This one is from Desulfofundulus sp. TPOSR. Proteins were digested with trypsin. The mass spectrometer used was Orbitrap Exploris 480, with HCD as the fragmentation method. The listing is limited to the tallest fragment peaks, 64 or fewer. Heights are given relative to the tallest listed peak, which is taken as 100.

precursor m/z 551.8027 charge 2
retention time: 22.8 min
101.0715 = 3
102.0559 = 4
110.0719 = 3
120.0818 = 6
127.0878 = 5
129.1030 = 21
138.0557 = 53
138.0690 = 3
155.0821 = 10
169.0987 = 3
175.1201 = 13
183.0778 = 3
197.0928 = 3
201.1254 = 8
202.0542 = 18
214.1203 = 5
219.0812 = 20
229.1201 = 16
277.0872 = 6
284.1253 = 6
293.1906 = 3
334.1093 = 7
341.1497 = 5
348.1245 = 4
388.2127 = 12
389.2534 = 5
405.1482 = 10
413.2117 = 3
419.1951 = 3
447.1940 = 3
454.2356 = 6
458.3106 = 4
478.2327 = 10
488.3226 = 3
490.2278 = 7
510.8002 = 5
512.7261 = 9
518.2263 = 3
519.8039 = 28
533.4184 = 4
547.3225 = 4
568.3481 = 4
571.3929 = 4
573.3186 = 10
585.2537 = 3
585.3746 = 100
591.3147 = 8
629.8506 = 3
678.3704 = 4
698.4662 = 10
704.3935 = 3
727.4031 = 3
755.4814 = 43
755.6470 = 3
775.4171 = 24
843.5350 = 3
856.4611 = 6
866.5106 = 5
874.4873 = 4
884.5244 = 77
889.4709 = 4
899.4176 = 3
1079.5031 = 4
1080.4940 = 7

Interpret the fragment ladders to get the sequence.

The precursor at m/z 551.8027 with charge 2+ has a neutral mass of 1101.591 Da.

Series: y; read from: C-terminus; start: water plus a proton (19.018):
y1 175.1201: +156.1023 = R
y3 389.2534: +214.1333 = maybe L/I + T; order not shown
y4 488.3226: +99.0692 = V
y5 585.3746: +97.0520 = P
y6 698.4662: +113.0916 = L/I
y7 755.4814: +57.0152 = G
y8 884.5244: +129.0430 = E
Subtracting the last y ion from MH+: 218.07 = maybe A + M(+15.99), or M + S; order not shown

b ions: N-terminus first, starting mass one proton (1.007):
b2 219.0812: +218.0739 = maybe A + M(+15.99), or M + S; order not shown
b3 348.1245: +129.0433 = E
b4 405.1482: +57.0237 = G
b5 518.2263: +113.0781 = L/I

Reading, N- to C-terminus: {218.0739}EGLPV{214.1333}R (unresolved stretches are given as masses). L stands for leucine or isoleucine, which have the same mass.

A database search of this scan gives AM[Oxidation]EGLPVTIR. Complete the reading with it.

- AM[Oxidation]: calculated 218.073, observed 218.0739
- TI: calculated 214.132, observed 214.1333
Total: 1101.585 Da calculated, 1101.591 Da from the precursor.

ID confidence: very strong
Labelled peaks: E immonium = 102.06; b(2)-CH4SO = 155.08; y(1) = 175.12; int. VT = 201.13; b(2) = 219.08; int. M[Oxidation]E = 277.09; b(3)-CH4SO = 284.13; y(5)(2+) = 293.19; int. M[Oxidation]EG = 334.11; b(4)-CH4SO = 341.15; b(3) = 348.12; y(3) = 389.25; b(4) = 405.15; int. M[Oxidation]EGL = 447.19; b(5)-CH4SO = 454.24; y(4) = 488.32; b(5) = 518.23; precursor-CH4SO(2+) = 519.80; y(5)-NH3 = 568.35; y(5) = 585.37; y(6) = 698.47; y(7) = 755.48; y(8)-H2O = 866.51; y(8) = 884.52